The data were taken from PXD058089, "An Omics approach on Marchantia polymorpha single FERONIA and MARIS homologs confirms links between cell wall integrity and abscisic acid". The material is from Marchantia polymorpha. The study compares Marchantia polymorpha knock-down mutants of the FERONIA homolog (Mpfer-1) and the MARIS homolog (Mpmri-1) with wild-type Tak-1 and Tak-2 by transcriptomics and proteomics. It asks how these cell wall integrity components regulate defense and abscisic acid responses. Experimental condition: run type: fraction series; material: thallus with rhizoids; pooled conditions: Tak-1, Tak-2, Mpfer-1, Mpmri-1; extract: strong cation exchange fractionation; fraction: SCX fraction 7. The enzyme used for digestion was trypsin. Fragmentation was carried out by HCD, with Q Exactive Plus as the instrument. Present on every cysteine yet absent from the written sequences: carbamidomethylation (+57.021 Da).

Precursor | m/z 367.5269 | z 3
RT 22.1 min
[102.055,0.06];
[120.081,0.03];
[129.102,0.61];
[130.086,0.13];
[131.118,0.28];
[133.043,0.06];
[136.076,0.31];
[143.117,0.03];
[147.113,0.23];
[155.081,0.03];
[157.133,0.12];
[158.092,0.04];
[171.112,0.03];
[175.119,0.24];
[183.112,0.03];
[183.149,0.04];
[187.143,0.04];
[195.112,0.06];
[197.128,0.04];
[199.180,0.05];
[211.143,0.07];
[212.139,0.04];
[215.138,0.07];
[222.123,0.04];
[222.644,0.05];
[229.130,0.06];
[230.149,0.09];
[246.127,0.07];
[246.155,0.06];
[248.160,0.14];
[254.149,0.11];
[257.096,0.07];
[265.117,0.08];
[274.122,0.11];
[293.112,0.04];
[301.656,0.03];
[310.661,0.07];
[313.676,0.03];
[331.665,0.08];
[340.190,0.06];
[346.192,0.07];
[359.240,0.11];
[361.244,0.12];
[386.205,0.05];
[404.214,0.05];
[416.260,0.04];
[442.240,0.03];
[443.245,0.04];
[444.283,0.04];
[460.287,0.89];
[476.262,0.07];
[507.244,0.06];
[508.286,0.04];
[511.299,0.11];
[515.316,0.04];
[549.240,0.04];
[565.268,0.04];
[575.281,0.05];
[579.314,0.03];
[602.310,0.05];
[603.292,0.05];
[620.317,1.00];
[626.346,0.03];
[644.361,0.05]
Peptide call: TKYEAM[+15.9949]LTK
Confidence: 0.99
Calculated mass: 1099.5583 Da; Mass error: +0.5 ppm; Share of listed intensity explained: 30%; Protein's organism: Marchantia polymorpha; Precursor neutral mass: 1099.559 Da; Order not fixed by the main ion series: T1-K2, Y3-E4, A5-M6
Identified fragments: [(129.102, "y1-H2O"), (136.076, "imm Y"), (147.113, "y1"), (248.160, "y2"), (130.086, "y1-NH3"), (361.244, "y3"), (230.149, "b2"), (246.127, "y4-NH3^2"), (346.192, "parent-CH4SO^3"), (102.055, "imm E"), (644.361, "y6-CH4SO"), (575.281, "b5-H2O"), (444.283, "y4-CH4SO"), (515.316, "y5-CH4SO"), (212.139, "b2-H2O"), (579.314, "y5")]